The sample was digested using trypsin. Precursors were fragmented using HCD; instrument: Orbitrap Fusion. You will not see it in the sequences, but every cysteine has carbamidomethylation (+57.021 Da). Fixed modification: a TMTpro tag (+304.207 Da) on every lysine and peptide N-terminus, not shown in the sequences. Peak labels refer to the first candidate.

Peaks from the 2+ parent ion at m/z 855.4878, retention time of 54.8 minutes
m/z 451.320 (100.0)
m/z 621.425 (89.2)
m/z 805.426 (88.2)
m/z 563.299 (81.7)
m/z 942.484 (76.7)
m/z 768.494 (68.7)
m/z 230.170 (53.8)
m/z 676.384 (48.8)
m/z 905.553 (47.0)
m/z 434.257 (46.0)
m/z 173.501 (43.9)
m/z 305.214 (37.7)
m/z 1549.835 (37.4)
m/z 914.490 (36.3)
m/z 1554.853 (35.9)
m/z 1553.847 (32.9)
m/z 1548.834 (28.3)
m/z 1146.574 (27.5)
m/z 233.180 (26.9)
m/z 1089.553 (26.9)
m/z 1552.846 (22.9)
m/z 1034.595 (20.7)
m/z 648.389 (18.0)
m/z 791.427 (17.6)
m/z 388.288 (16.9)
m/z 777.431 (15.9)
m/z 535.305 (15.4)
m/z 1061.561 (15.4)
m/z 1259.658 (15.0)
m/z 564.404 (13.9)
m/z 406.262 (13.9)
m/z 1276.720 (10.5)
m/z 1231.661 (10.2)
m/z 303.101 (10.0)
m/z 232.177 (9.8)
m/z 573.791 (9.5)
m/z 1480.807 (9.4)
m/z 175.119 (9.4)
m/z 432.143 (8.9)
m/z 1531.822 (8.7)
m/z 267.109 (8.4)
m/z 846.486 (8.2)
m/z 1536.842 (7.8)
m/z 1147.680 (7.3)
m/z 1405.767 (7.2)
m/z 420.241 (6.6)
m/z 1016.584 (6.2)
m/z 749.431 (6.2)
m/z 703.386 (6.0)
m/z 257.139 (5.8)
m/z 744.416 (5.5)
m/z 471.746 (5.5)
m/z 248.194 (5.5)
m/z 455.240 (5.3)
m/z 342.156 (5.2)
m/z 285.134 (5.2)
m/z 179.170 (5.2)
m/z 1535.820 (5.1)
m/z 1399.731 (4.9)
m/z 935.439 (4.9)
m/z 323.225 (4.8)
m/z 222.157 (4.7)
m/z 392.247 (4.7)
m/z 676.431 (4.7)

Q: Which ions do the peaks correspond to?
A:
y1	451.320
y3	621.425
b4	805.426
b2	563.299
b5	942.484
y4	768.494
b3	676.384
y5	905.553
b1	434.257
whole tag	305.214
a5	914.490
b7	1146.574
b6	1089.553
y6	1034.595
a3	648.389
a4	777.431
a2	535.305
a6	1061.561
b8	1259.658
y2	564.404
a1	406.262
y8	1276.720
a8	1231.661
b7 2+	573.791
int EH	267.109
parent-H2O 2+	846.486
y7	1147.680
y6-H2O	1016.584
int HF-CO	257.139
b5 2+	471.746
int HFGI	455.240
int HFG	342.156
int HF	285.134

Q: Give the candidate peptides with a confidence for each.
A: EEIEHFGIK
Confidence: near certain, 99%

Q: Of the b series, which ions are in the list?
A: b1, b2, b3, b4, b5, b6, b7 and b8.

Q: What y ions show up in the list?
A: y1, y2, y3, y4, y5, y6, y7 and y8.

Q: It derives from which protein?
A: Septin-4 (Septin4, A0A096MJN4), residues 289 to 297 (not unique: other genes encoding it, 1).